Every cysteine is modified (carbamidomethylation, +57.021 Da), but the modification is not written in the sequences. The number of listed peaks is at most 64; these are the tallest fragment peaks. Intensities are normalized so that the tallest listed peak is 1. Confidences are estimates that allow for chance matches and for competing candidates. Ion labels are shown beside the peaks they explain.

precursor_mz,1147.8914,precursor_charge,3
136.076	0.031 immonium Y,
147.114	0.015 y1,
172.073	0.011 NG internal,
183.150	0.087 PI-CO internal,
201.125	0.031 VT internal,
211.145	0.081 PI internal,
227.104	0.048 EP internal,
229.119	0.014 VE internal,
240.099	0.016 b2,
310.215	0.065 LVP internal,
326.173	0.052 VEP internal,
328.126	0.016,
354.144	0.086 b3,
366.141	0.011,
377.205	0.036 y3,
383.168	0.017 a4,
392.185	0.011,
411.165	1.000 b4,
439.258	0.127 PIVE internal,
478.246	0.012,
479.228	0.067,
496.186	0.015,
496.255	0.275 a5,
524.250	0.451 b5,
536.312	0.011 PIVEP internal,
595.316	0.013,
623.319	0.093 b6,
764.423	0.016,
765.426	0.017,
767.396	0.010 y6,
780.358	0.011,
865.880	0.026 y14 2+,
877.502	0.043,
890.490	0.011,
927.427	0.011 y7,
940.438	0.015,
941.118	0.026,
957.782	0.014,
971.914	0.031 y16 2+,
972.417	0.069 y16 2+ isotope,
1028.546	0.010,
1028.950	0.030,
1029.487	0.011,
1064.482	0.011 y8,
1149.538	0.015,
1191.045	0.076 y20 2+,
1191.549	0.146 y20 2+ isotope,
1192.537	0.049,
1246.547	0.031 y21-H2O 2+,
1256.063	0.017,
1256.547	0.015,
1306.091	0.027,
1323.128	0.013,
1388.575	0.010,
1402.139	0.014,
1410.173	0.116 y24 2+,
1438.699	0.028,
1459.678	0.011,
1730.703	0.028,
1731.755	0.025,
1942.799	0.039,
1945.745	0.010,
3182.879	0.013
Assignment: [-17.0265]-QQNGLVPIVEPEVIPDGDHDLEHCQYVTEK
Match probability: 90%
Competing matches: n/a
Modifications: cyclisation to pyroglutamate on the N-terminus | Precursor error: +9.6 ppm | Bonds covered: 13 of 29 | Observed mass: 3440.652 Da | Residues whose order the peaks leave open: Q1-Q2, P7-E10, P11-I14, P15-D16, G17-E22, Q25-V27, T28-E29

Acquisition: Organism of origin: Homo sapiens. The sample: method: Q Exactive, LC-MS/MS. For these spectra the fragmentation method was HCD.